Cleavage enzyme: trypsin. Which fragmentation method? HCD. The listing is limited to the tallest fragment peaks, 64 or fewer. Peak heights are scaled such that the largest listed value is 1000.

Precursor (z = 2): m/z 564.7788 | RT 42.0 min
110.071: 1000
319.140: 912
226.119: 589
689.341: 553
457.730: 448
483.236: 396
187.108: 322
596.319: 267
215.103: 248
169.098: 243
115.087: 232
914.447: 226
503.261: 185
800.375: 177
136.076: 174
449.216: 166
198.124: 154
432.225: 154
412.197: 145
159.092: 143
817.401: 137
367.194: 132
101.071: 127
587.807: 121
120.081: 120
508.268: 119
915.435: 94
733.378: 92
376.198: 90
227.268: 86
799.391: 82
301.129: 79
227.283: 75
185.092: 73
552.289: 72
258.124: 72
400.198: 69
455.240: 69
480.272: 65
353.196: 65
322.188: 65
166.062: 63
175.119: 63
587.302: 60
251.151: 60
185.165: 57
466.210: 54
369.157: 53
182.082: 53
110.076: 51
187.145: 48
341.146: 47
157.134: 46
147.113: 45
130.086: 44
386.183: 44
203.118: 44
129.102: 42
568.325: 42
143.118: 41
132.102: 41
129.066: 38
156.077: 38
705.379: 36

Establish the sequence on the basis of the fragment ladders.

The 2+ precursor at m/z 564.7788 corresponds to a neutral mass of 1127.543 Da.

y ladder (C-terminus first), start = water + proton (19.018):
y1 182.082: +163.064 = Y
y2 319.140: +137.058 = H
y3 432.225: +113.085 = L/I
y4 503.261: +71.036 = A
y5 689.341: +186.080 = W
y6 817.401: +128.060 = Q
y7 914.447: +97.046 = P
Mass difference, last y ion to MH+: 214.10 = maybe D + V; order not shown

These singly charged ions give only part of the sequence: [gap 214.10]PQWALHY. I and L are not distinguished.

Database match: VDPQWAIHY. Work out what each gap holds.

214.10 Da is VD, whose residues add up to 214.095.
Peptide mass: 1127.540 Da (calculated).

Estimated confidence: confident, 99%
Marked peaks:
110.071  immonium H
319.140  y2
226.119  int PQ
689.341  y5
457.730  y7^2+
483.236  int PQWA
187.108  a2
596.319  int PQWAI
215.103  b2
914.447  y7
503.261  y4
800.375  y6-NH3
136.076  immonium Y
449.216  y7-NH3^2+
198.124  int PQ-CO
432.225  y3
412.197  int PQW
159.092  immonium W
817.401  y6
101.071  immonium Q
508.268  int WAIH
733.378  int PQWAIH
301.129  y2-H2O
258.124  int WA
322.188  int AIH
251.151  int IH
182.082  y1
341.146  int DPQ
386.183  int QWA